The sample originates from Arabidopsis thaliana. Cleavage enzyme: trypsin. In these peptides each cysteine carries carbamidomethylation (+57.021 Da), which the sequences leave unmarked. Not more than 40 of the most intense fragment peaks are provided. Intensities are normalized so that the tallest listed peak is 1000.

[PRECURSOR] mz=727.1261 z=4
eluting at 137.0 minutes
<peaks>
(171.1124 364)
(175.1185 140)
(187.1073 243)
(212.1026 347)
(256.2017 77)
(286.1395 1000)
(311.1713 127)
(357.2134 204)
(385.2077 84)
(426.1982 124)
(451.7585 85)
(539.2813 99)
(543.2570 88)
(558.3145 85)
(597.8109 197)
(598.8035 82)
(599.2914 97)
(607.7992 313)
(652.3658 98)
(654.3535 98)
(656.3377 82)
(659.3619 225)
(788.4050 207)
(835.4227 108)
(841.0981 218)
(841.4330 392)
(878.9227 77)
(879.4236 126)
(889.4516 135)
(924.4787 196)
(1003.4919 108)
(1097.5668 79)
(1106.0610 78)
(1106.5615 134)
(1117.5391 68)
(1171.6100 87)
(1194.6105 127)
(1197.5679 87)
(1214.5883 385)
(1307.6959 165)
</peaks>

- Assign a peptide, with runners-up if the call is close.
  GLDVPNVDLIIHYELPNNTETFVHR (confident, 99%)

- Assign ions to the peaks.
  b2 at 171.1124, y1 at 175.1185, internal PN at 212.1026, b3 at 286.1395, internal VPN at 311.1713, a4 at 357.2134, b4 at 385.2077, internal DVPN at 426.1982, internal PNVDL at 539.2813, internal IHYE at 543.2570, y4 at 558.3145, y10-NH3^2 at 599.2914, y10^2 at 607.7992, internal PNVDLI at 652.3658, y5 at 659.3619, y6 at 788.4050, y21^3 at 841.0981, y21^3 iso1 at 841.4330, y14^2 at 878.9227, y14^2 iso1 at 879.4236, y7 at 889.4516, y8 at 1003.4919, y18^2 at 1106.0610, y18^2 iso1 at 1106.5615, y9 at 1117.5391, y10-NH3 at 1197.5679, y10 at 1214.5883

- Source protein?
  DEAD-box ATP-dependent RNA helicase 53, mitochondrial (RH53, Q9LUW5), residues 411 to 435 (not unique: other genes encoding it, 2).

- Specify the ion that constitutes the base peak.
  The peak at m/z 286.1395 is the ion b3, which here means the first 3 residues (GLD), charge 1+.